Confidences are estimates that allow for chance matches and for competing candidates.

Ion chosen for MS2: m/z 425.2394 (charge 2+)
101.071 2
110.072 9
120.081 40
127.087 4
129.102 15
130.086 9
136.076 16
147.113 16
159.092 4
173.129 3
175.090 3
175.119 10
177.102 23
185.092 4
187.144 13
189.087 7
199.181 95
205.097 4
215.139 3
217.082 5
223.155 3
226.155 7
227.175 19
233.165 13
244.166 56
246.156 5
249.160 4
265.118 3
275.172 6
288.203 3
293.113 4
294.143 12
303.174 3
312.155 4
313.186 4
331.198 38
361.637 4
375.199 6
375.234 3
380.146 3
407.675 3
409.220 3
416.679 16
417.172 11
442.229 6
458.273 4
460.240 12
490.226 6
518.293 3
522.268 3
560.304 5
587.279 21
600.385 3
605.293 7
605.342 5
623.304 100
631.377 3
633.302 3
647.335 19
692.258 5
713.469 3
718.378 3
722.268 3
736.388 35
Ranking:
* LLYESPK	confident
Modifications: none
Formula: C40H64N8O12
Error: -0.1 ppm
Bonds covered: 6 of 6
Taxon: Mus musculus
Measured neutral mass: 848.464 Da
Order not fixed by the main ion series: none
What each peak is:
101.071 2 n/a
110.072 9 n/a
120.081 40 n/a
127.087 4 n/a
129.102 15 y1-H2O
130.086 9 y1-NH3
136.076 16 Imm-Y
147.113 16 y1
159.092 4 n/a
173.129 3 n/a
175.090 3 n/a
175.119 10 n/a
177.102 23 n/a
185.092 4 internal SP
187.144 13 n/a
189.087 7 internal ES-CO
199.181 95 a2
205.097 4 n/a
215.139 3 n/a
217.082 5 internal ES
223.155 3 n/a
226.155 7 y2-H2O
227.175 19 b2
233.165 13 n/a
244.166 56 y2
246.156 5 n/a
249.160 4 n/a
265.118 3 internal YE-CO
275.172 6 n/a
288.203 3 n/a
293.113 4 internal YE
294.143 12 n/a
303.174 3 n/a
312.155 4 y5^2+
313.186 4 y3-H2O
331.198 38 y3
361.637 4 n/a
375.199 6 n/a
375.234 3 n/a
380.146 3 internal YES
407.675 3 n/a
409.220 3 n/a
416.679 16 n/a
417.172 11 n/a
442.229 6 y4-H2O
458.273 4 n/a
460.240 12 y4
490.226 6 n/a
518.293 3 n/a
522.268 3 n/a
560.304 5 n/a
587.279 21 n/a
600.385 3 n/a
605.293 7 y5-H2O
605.342 5 n/a
623.304 100 y5
631.377 3 n/a
633.302 3 n/a
647.335 19 n/a
692.258 5 n/a
713.469 3 n/a
718.378 3 y6-H2O
722.268 3 n/a
736.388 35 y6

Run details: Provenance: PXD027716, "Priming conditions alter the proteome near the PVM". The sample was sourced from Mus musculus. Recorded for this sample: strain: T. gondii ME49 expressing GFP and luciferase; material: bone marrow-derived dendritic cells; treatment: Toxoplasma gondii infection; time: 2 h post-infection. Proteolysis was carried out with trypsin. How were the spectra acquired? On Q Exactive HF, using HCD.